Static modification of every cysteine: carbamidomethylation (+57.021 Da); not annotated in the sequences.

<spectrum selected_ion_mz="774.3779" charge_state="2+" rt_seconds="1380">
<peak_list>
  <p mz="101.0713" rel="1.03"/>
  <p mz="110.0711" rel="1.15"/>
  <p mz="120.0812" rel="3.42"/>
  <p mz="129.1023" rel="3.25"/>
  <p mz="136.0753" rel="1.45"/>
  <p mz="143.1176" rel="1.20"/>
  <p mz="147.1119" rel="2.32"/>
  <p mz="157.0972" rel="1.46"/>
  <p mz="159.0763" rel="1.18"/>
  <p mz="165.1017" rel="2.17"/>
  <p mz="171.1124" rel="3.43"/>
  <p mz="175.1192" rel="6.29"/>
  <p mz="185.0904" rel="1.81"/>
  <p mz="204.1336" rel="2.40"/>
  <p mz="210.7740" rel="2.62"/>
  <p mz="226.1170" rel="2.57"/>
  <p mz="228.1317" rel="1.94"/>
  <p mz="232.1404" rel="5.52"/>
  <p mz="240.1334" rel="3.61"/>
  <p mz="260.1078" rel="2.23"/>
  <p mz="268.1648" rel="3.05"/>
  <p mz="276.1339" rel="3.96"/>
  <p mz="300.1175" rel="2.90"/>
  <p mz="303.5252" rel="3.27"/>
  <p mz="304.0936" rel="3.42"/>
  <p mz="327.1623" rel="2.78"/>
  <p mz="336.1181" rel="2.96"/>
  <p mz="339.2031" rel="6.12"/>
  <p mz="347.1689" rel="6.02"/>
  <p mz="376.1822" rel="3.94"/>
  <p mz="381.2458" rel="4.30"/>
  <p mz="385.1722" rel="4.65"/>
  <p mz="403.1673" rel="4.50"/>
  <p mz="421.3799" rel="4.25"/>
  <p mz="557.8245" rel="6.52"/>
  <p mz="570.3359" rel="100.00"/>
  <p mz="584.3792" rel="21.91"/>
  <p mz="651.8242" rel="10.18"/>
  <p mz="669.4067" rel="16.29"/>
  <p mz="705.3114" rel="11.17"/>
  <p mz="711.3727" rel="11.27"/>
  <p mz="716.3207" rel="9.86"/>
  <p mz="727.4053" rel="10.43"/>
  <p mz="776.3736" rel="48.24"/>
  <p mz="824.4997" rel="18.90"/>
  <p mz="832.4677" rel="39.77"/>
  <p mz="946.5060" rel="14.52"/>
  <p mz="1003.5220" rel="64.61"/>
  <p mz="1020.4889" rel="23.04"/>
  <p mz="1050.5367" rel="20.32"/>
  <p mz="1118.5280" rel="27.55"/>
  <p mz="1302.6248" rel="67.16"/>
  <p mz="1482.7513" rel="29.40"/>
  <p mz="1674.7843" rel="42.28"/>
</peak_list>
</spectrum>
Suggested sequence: TGSPSDGNYVPQLGR 99%
Calculated monoisotopic mass: 1546.7376 Da | Error: +2.4 ppm | Explained intensity: 40% | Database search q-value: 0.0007 | Measured neutral mass: 1546.741 Da | Termini: one end was not made by the enzyme | Order not shown by the fragments: T1-G2, P4-D6, P11-L13
Annotation: 101.0713 [imm. Q], 136.0753 [imm. Y], 143.1176 [int LG-28], 157.0972 [int SP-28], 159.0763 [b2], 171.1124 [int LG], 175.1192 [y1], 185.0904 [int SP], 226.1170 [int PQ], 232.1404 [y2], 300.1175 [int PSD], 339.2031 [int PQL], 570.3359 [y5], 651.8242 [y12(2+)], 669.4067 [y6], 832.4677 [y7], 946.5060 [y8], 1003.5220 [y9]

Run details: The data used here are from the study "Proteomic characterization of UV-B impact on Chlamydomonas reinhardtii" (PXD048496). Biological source: Chlamydomonas reinhardtii. Sample conditions: material: cells, membrane-enriched pellet; treatment: control (UV-B blocked); time: 16 h; medium: High Salt Medium. Protein cleavage by trypsin. The mass spectrometer used for acquisition was Q Exactive HF.